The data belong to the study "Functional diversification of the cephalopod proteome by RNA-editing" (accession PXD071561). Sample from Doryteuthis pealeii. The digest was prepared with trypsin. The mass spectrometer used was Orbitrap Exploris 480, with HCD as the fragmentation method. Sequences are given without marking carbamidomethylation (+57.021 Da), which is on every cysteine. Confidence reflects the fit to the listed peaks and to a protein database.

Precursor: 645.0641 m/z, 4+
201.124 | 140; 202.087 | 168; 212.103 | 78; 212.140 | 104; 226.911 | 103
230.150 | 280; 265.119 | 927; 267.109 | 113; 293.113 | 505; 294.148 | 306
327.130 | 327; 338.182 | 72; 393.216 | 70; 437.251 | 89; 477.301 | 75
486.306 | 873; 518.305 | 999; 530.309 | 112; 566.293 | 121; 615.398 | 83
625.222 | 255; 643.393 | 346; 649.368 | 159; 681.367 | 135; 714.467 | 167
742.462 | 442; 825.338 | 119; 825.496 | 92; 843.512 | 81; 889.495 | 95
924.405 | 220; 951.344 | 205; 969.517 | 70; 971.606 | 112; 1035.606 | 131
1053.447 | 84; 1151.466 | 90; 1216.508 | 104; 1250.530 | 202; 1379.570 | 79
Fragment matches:
- y2 +M[Oxidation]K, 294.148
- y3 +V, 393.216
- y8, 1035.606
- y8^2+, 518.305
- y11^2+ +PND, 681.367
- b2 +YQ[Deamidated], 293.113
- b10, 1216.508
- y2-64, 230.150
- y8-64, 971.606
- y8-64^2+, 486.306
- y11-64^2+, 649.368
- a2, 265.119
- DPN internal, 327.130
- SIH internal, 338.182
- VSIH internal, 437.251
- PRYI internal, 530.309
- PRYIL internal, 643.393
- PRYILV internal, 742.462
Call: YQ[Deamidated]VSIHENEDPNDPRYILVM[Oxidation]K [strong, 85%]
Modifications: deamidation on Q2 and oxidation on M20; Elemental formula: C113H173N29O38S; Intensity explained: 69%; Bonds covered: 5 of 20; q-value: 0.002; Stretches of unproven order: Y1-Q2, V3-D10, P11-D13, P14-L18, M20-K21